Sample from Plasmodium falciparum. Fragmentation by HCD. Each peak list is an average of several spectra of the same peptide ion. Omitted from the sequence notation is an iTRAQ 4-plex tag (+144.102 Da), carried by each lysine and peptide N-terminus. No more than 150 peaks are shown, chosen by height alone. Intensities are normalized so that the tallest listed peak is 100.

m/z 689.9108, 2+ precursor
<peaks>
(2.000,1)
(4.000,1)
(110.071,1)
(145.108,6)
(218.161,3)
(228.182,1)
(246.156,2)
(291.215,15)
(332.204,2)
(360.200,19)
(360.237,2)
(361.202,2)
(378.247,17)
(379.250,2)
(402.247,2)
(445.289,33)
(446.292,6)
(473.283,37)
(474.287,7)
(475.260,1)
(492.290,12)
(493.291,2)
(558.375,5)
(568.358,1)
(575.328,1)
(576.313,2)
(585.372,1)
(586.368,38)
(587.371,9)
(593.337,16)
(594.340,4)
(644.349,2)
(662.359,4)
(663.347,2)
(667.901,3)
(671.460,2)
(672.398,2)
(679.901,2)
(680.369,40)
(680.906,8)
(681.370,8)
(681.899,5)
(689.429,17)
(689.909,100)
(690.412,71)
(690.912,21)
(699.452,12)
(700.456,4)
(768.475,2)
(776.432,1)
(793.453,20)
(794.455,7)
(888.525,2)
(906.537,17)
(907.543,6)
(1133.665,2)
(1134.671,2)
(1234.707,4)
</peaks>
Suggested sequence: TGGILLSTNSK
Probability correct: 99%
Other contenders: none close
Modified residues: only the fixed ones; Molecular formula: C54[13C]6H107N15[15N]2O19; Theoretical neutral mass: 1377.8071 Da; Intensity explained: 94%; Bond coverage: 9 of 10
Peaks accounted for:
- y1, 291.215
- y2, 378.247
- y3, 492.290
- y4, 593.337
- y5, 680.369
- y6, 793.453
- y7, 906.537
- y10, 1133.665
- b1, 246.156
- b3, 360.200
- b4, 473.283
- b5, 586.368
- b6, 699.452
- y2-H2O, 360.237
- y3-H2O, 474.287
- y3-NH3, 475.260
- y4-H2O, 575.328
- y4-NH3, 576.313
- y5-H2O, 662.359
- y5-NH3, 663.347
- y6-NH3, 776.432
- y7-H2O, 888.525
- b5-H2O, 568.358
- b7-H2O, 768.475
- a1, 218.161
- a3, 332.204
- a4, 445.289
- a5, 558.375
- a6, 671.460
- p-H2O 2+, 680.906
- p 2+, 689.909
- tag ion, 145.108
- b3 M+1, 361.202
- y2 M+1, 379.250
- a4 M+1, 446.292
- y3 M+1, 493.291
- b5 M+1, 587.371
- y4 M+1, 594.340
- y5 M+1, 681.370
- p 2+ M+1, 690.412
- p 2+ M+2, 690.912
- b6 M+1, 700.456
- y6 M+1, 794.455
- y7 M+1, 907.543
- y10 M+1, 1134.671